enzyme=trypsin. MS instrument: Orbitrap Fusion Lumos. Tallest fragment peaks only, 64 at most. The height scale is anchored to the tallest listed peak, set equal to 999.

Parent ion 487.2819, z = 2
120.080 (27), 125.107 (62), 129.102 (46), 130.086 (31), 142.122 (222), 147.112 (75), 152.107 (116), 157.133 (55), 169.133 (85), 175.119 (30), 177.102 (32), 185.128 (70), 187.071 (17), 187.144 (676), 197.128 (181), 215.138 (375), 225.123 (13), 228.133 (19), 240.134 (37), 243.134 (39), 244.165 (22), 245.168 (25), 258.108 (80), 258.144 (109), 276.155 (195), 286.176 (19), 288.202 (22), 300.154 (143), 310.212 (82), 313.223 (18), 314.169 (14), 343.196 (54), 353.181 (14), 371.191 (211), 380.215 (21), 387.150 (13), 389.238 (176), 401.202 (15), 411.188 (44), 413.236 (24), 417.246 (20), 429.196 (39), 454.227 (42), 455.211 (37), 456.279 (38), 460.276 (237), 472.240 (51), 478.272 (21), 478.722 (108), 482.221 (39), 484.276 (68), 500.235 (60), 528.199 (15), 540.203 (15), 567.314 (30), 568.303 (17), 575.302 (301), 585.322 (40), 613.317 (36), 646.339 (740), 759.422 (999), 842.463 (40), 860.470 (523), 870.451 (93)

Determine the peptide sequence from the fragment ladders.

Taking the precursor at m/z 487.2819 with its charge of 2+, we get a neutral mass of 972.549 Da.

y ions, from the C-terminus, starting at water plus a proton (19.018):
y1 147.112: +128.094 = K
y2 276.155: +129.043 = E
y3 389.238: +113.083 = L/I
y4 460.276: +71.038 = A
y5 575.302: +115.026 = D
y6 646.339: +71.037 = A
y7 759.422: +113.083 = L/I
y8 860.470: +101.048 = T
From the final y ion to the whole peptide (MH+): 113.09 = L/I

With a proton (1.007) as the starting point, the b ladder from the N-terminus reads:
b2 215.138: +214.131 = a gap (could be L/I + T, in either order)
b? 585.322: +370.184 = a stretch that the mass alone does not identify
From the last b ion up to MH+ less water: 370.22 = a stretch that the mass alone does not identify

Result: LTLADALEK, 972.549 Da (calculated). Note that the steps do not separate L from I.

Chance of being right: 99%
Annotation: y(7) (759.422), y(6) (646.339), a(2) (187.144), y(8) (860.470), b(2) (215.138), y(5) (575.302), y(4) (460.276), int. LADA (371.191), y(2) (276.155), b(2)-H2O (197.128), y(3) (389.238), int. LAD (300.154), y(2)-H2O (258.144), b(3)-H2O (310.212), int. ADA (258.108), y(1) (147.112), int. LA (185.128), int. LA-CO (157.133), y(1)-H2O (129.102), b(6) (585.322), y(8)-H2O (842.463), int. DALE (429.196), int. LE (243.134), y(1)-NH3 (130.086), b(6)-H2O (567.314), y(7)²⁺ (380.215), parent-H2O²⁺ (478.272), int. TLA (286.176), int. AD (187.071), int. TLAD (401.202), int. ALE (314.169), int. LE-H2O (225.123)